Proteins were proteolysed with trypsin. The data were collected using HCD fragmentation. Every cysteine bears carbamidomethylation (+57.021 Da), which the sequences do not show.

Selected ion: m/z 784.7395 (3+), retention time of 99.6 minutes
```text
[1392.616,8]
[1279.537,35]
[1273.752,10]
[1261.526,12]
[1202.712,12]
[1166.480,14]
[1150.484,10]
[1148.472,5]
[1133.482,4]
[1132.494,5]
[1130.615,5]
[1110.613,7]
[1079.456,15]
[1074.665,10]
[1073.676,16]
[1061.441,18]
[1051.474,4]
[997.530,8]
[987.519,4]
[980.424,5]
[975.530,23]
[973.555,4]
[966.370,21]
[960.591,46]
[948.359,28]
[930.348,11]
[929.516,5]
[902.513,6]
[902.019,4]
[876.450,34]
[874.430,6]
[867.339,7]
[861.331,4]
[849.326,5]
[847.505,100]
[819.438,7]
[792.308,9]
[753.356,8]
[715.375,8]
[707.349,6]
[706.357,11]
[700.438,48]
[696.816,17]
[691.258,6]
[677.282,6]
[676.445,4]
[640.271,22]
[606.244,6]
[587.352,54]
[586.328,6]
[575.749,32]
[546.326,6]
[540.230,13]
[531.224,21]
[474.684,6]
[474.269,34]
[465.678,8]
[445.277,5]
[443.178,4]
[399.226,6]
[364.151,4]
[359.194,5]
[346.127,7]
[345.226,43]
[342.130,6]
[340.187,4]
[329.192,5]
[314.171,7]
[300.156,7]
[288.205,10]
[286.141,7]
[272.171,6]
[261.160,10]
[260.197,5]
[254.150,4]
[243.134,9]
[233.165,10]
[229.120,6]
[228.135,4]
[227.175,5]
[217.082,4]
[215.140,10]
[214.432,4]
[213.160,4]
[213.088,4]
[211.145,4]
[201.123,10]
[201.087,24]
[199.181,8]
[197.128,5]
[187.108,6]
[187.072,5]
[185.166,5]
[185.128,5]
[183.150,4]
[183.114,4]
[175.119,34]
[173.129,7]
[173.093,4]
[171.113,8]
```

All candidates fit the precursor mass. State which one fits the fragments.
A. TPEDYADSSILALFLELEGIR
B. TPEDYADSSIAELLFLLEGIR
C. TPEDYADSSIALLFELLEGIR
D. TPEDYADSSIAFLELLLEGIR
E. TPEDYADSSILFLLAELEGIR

TPEDYADSSIAELLFLLEGIR, choice B. Count the b and y ions that match: 12 for A, 20 for B, 15 for C, 15 for D and 12 for E.

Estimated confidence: fairly high, 95%
Identified fragments:
171.113: a2
173.093: int(AE-CO)
173.129: int(SI-CO)
175.119: y1
183.114: int(SI-H2O)
185.128: int(IA)
187.072: int(AD)
199.181: int(LL-CO)
201.087: int(AE)
201.123: int(SI)
215.140: int(EL-CO)
227.175: int(LL)
233.165: int(LF-CO)
243.134: int(EL)
261.160: int(LF)
288.205: y2
300.156: a3
314.171: int(IAE)
342.130: int(PED)
345.226: y3
359.194: int(SSIA)
443.178: b4
474.269: y4
587.352: y5
606.244: b5
677.282: b6
691.258: int(PEDYAD)
700.438: y6
792.308: b7
847.505: y7
861.331: b8-H2O
948.359: b9-H2O
960.591: y8
966.370: b9
1061.441: b10-H2O
1073.676: y9
1079.456: b10
1132.494: b11-H2O
1150.484: b11
1202.712: y10
1261.526: b12-H2O
1273.752: y11
1279.537: b12
1392.616: b13